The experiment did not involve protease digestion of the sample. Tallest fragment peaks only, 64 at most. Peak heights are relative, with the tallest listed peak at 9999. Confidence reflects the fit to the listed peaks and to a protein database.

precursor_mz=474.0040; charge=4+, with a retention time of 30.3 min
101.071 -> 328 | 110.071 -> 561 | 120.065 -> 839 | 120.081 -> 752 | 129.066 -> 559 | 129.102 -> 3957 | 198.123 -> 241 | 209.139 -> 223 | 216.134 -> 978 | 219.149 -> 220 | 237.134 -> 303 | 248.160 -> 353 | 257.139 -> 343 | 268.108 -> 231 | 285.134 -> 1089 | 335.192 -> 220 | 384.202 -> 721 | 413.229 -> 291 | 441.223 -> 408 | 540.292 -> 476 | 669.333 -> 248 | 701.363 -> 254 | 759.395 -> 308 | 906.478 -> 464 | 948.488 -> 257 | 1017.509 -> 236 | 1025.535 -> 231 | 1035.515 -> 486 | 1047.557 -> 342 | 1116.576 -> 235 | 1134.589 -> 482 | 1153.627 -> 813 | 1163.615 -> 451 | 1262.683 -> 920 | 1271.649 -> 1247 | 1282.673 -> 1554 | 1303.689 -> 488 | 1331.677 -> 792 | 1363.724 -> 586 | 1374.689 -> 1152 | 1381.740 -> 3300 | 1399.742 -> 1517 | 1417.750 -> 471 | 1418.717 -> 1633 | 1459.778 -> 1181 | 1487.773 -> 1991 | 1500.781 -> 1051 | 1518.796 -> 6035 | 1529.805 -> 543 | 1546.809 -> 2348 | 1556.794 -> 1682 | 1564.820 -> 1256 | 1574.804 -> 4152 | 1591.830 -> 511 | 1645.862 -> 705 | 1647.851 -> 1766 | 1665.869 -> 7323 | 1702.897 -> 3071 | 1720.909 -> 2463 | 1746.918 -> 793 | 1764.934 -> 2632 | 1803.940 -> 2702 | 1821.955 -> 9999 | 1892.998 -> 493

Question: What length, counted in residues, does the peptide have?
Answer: 17 residues in total.

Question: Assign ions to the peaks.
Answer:
m/z 120.065: y1
m/z 248.160: y2
m/z 335.192: y3
m/z 1025.535: y9
m/z 1153.627: y10
m/z 1282.673: y11
m/z 1381.740: y12
m/z 1518.796: y13
m/z 1665.869: y14
m/z 1764.934: y15
m/z 1821.955: y16
m/z 129.066: b2
m/z 1363.724: y12-18
m/z 1500.781: y13-18
m/z 1647.851: y14-18
m/z 1746.918: y15-18
m/z 1803.940: y16-18
m/z 101.071: a2
m/z 1892.998: parent
m/z 198.123: internal-SK-18
m/z 209.139: internal-HV-28
m/z 216.134: internal-SK
m/z 237.134: internal-HV
m/z 257.139: internal-FH-28
m/z 285.134: internal-FH
m/z 384.202: internal-VFH
m/z 441.223: internal-GVFH
m/z 110.071: Imm-H
m/z 120.081: Imm-F

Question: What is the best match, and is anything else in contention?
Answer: AGVFHVEKNGRYSISKT 99%

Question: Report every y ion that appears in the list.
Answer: y1, y2, y3, y9, y10, y11, y12, y13, y14, y15 and y16.

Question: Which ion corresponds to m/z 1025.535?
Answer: The signal at m/z 1025.535 corresponds to y9, namely the last 9 residues (NGRYSISKT), charge 1+.